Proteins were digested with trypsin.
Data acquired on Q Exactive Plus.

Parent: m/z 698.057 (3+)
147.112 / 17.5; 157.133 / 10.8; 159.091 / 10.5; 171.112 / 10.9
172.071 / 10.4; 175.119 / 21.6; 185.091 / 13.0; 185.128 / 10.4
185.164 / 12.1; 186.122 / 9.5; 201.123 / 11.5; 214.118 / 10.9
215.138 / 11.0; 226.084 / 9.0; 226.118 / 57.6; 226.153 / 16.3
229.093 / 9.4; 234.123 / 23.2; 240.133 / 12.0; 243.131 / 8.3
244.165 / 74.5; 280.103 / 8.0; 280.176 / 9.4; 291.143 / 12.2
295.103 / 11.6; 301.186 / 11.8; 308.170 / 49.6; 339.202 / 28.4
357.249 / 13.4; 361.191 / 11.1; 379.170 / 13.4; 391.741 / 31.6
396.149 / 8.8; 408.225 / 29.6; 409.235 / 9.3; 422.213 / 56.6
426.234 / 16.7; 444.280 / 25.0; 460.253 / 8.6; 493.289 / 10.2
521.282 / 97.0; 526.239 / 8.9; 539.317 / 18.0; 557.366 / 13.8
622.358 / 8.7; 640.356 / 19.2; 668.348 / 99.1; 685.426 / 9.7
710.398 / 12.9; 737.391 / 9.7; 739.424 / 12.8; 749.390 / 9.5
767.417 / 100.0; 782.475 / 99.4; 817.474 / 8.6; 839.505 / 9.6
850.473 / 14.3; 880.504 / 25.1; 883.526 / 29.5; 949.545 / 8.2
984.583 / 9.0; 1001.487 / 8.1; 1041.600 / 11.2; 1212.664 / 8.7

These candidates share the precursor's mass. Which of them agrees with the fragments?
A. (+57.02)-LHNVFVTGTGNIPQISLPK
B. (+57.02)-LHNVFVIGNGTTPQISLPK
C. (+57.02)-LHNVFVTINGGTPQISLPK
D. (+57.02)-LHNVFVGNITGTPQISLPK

B, namely (+57.02)-LHNVFVIGNGTTPQISLPK. Per candidate, the matched b and y ions number 14 for A, 18 for B, 15 for C and 16 for D.

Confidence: very likely
Assignments: y1 = 147.112, y2 = 244.165, y3 = 357.249, y4 = 444.280, y5 = 557.366, y6 = 685.426, y7 = 782.475, y7++ = 391.741, y8 = 883.526, y10 = 1041.600, y12 = 1212.664, b1 = 171.112, b2 = 308.170, b3 = 422.213, b4 = 521.282, b5 = 668.348, b6 = 767.417, b7 = 880.504, y2-H2O = 226.153, a2 = 280.176, a4 = 493.289, a5 = 640.356, a6 = 739.424, internal-GN = 172.071, internal-NV-CO = 186.122, internal-IS = 201.123, internal-NV = 214.118, internal-PQ = 226.118, internal-GNG = 229.093, internal-PQI = 339.202, internal-PQIS = 426.234, internal-NVFV = 460.253, internal-PQISL = 539.317